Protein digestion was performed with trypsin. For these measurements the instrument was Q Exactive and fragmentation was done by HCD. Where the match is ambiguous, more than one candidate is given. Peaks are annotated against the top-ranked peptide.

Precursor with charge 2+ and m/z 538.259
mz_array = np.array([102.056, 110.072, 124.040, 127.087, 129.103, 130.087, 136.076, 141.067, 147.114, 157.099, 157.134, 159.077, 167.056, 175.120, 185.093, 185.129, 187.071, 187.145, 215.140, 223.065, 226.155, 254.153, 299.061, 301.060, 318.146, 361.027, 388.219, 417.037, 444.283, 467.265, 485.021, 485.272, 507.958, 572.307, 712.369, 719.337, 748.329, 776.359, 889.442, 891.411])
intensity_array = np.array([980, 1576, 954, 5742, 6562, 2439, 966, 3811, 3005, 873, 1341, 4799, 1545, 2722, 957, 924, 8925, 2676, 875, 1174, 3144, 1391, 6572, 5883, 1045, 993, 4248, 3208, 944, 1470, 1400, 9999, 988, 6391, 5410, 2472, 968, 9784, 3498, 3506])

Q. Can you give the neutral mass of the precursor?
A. In daltons, 1074.503, from (m/z − 1.00728) × 2.

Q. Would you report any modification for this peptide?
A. Yep: oxidation on M5.

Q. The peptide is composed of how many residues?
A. Peptide length = 11 residues.

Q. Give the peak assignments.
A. 147.114 y1 +K; 388.219 y4 +PGS; 485.272 y5 +P; 572.307 y6 +S; 719.337 y7 +M[Oxidation]; 776.359 y8 +G; 889.442 y9 +L; 187.071 b2 +GE; 129.103 y1-H2O; 130.087 y1-NH3; 467.265 y5-H2O; 159.077 a2; 157.099 int(SP-CO); 185.093 int(SP); 318.146 int(LGM[Oxidation]); 102.056 imm(E)

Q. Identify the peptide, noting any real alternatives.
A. GELGM[Oxidation]SPPGSK [confident, 99%]

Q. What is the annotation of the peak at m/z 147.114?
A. You are looking at y1 at m/z 147.114, which corresponds to the last residue (K), charge 1+.